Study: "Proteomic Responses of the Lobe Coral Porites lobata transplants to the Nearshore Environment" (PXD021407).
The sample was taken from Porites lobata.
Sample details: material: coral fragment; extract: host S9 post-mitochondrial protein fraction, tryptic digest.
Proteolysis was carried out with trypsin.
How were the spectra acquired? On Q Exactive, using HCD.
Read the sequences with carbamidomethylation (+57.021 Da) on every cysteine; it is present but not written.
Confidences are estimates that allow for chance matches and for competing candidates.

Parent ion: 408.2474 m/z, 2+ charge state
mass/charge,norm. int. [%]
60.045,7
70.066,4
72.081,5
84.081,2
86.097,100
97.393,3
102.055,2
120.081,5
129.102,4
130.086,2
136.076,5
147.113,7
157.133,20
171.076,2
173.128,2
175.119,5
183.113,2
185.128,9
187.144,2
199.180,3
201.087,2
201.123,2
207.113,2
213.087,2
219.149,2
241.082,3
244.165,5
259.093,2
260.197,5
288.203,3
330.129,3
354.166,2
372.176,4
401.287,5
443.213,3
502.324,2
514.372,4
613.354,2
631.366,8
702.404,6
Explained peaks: y1+ (147.113) | y4+ (502.324) | y5+ (631.366) | y6+ (702.404) | b2+ (185.128) | y1-H2O+ (129.102) | y1-NH3+ (130.086) | y5-H2O+ (613.354) | a2+ (157.133) | internal AE (201.087) | immonium K-NH3 (84.081) | immonium L/I (86.097) | immonium E (102.055)
First choice: LAEILEK
Match confidence: less likely, 30%
Lower-ranked matches: LAEELLK - less likely, 20%; LAEELIK - less likely, 20%; none of these - less likely, 30%
Neutral mass: 814.480 Da